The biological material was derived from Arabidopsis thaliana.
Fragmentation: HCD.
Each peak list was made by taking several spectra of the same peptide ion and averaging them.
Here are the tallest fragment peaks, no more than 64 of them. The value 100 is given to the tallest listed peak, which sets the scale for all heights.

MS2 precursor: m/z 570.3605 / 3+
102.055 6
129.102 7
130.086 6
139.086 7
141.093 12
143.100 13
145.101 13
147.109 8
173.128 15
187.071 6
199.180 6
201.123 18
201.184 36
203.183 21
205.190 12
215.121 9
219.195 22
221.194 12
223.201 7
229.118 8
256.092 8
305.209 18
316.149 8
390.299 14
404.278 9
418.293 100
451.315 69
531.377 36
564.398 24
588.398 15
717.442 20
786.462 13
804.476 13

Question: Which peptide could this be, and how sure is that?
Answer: (itraq8)-IIGESLDLIK(itraq8) - 0.99

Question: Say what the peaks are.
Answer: [(102.055, "immonium E"), (173.128, "int SL-CO"), (187.071, "int GE"), (201.123, "int SL"), (229.118, "int LD"), (305.209, "cleaved tag"), (316.149, "int SLD"), (390.299, "a1+"), (418.293, "b1+"), (451.315, "y1+"), (531.377, "b2+"), (564.398, "y2+"), (588.398, "b3+"), (717.442, "b4+"), (786.462, "b5-H2O+"), (804.476, "b5+")]